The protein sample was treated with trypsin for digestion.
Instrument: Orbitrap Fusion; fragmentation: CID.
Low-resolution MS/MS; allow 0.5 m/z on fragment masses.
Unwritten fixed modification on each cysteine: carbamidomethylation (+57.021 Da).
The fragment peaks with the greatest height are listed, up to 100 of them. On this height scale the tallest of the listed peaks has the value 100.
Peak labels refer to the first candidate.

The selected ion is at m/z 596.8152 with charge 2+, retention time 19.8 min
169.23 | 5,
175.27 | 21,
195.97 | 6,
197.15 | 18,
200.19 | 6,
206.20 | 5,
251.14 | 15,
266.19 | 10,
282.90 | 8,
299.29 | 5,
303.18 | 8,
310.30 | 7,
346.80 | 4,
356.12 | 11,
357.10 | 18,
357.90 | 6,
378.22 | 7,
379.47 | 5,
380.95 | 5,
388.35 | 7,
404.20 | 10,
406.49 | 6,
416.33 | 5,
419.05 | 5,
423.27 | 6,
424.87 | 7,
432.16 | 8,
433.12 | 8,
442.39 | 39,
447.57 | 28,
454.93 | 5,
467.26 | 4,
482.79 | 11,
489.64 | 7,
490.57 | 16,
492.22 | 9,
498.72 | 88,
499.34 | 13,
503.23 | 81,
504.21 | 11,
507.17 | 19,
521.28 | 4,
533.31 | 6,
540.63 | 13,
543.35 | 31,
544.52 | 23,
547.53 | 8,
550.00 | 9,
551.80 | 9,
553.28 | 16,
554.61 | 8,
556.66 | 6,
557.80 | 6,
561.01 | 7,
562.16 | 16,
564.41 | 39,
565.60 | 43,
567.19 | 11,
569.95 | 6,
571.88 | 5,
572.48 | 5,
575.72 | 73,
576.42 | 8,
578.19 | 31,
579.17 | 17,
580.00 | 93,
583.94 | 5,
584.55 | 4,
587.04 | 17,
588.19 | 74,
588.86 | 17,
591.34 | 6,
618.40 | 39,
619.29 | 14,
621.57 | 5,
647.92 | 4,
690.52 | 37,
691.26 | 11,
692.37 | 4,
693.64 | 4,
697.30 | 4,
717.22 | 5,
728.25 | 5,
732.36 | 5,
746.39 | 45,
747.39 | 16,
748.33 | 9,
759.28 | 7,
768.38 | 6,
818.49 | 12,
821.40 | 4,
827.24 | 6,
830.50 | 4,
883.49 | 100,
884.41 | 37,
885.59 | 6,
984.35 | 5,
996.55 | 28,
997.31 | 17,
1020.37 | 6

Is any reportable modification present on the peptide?
No, there is none to report.

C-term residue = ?
R = arginine.

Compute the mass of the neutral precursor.
Multiplying (m/z − 1.00728) by 2 gives a neutral mass of 1191.616 Da.

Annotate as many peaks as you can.
a2 169.23, y1 175.27, b2 197.15, b3 310.30, y7++ 442.39, b4 447.57, y8++ 498.72, y4 503.23, y4 isotope 504.21, precursor-H2O++ 588.19, y5 618.40, y5 isotope 619.29, b6 690.52, y6 746.39, y6 isotope 747.39, y7 883.49, y7 isotope 884.41, y8 996.55

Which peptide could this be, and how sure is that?
PVIHQDAQER
Assignment confidence: firm
Close rivals: none

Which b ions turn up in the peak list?
b2, b3, b4 and b6.

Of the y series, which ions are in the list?
y1, y4, y5, y6, y7 and y8.

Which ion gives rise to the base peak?
Peak at m/z 883.49, assigned y7: the last 7 residues (HQDAQER), charge 1+.